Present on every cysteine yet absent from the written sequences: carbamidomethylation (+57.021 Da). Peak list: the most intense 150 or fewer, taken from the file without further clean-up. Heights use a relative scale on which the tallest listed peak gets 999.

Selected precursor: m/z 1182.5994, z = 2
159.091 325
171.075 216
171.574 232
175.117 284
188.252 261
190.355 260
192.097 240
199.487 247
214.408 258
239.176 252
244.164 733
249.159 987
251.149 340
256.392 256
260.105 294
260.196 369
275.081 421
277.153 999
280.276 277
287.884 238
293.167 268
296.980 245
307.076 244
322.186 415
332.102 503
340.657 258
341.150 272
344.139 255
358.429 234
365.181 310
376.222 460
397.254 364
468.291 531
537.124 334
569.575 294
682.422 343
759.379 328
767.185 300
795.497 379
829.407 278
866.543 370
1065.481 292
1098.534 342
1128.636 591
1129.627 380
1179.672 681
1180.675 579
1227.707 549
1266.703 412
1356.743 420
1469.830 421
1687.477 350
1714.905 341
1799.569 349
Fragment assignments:
m/z 260.20: y2 +LK
m/z 397.25: y3 +H
m/z 468.29: y4 +A
m/z 682.42: y6 +TL
m/z 866.54: y8 +AL
m/z 1128.64: y10 +FD
m/z 1227.71: y11 +V
m/z 1356.74: y12 +E
m/z 1469.83: y13 +L
m/z 277.15: b2 +LY
m/z 376.22: b3 +V
m/z 249.16: a2
m/z 322.19: internal-LAH
m/z 332.10: internal-CNG
Matches:
  LYVCNGSTLEVFDALTLAHLK (prob. 90%)
Modifications: only the fixed ones
Calculated monoisotopic mass: 2363.2195 Da
Bond coverage: 11 of 20
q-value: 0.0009
Source protein: Hypothetical lipoprotein (Fjoh_4803, A5FAG0)
Location: 71-91
Neutral mass: 2363.184 Da

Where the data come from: Organism(s): Flavobacterium johnsoniae UW101. For digestion, trypsin was used. MS instrument: Orbitrap Fusion Lumos.